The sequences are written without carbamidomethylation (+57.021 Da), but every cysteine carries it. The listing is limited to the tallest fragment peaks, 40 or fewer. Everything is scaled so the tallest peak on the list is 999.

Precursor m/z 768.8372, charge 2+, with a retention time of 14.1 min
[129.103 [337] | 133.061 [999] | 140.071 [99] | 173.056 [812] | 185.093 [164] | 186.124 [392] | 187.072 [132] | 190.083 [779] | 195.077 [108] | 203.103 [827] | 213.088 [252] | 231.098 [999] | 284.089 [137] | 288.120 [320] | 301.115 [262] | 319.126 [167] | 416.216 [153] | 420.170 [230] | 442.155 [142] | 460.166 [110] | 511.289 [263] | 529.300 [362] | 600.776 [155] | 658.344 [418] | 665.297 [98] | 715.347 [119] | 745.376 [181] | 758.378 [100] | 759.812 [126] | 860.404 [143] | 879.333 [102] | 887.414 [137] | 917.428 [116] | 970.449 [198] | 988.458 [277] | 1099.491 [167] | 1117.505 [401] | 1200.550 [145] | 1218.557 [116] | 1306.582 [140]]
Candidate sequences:
* TEGKLESN[Deamidated]GAETEGN | 0.99
Modifications: deamidation on N8 | Formula: C60H97N17O30 | Monoisotopic mass: 1535.6587 Da | Cleavages seen: 13 of 14 | Protein: 3,4-dihydroxy-2-butanone 4-phosphate synthase (FUG_LOCUS693, A0A2H3FLK9) | Location: 221-235 | Protein's organism: Gibberella zeae | Neutral mass: 1535.660 Da | Stretches of unproven order: T1-E2
Fragment ions: 133.061: y1, 231.098: b2, 203.103: a2, 173.056: y2-NH3, 190.083: y2, 658.344: b6, 1117.505: b11, 186.124: internal-GK, 529.300: b5, 288.120: b3, 988.458: b10, 511.289: b5-H2O, 301.115: y3-H2O, 213.088: b2-H2O, 420.170: y4, 970.449: b10-H2O, 745.376: b7, 319.126: y3, 1099.491: b11-H2O, 600.776: b12-H2O²⁺, 416.216: b4, 1200.550: b12-H2O, 860.404: b8, 1306.582: y13, 187.072: internal-EG, 1218.557: b12, 917.428: b9, 879.333: y9, 665.297: b13-H2O²⁺

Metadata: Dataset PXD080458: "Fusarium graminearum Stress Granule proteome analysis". This sample is of Fusarium graminearum origin. The sample: extract: stress granule-enriched fraction. The enzyme used for digestion was trypsin. Measured on Q Exactive.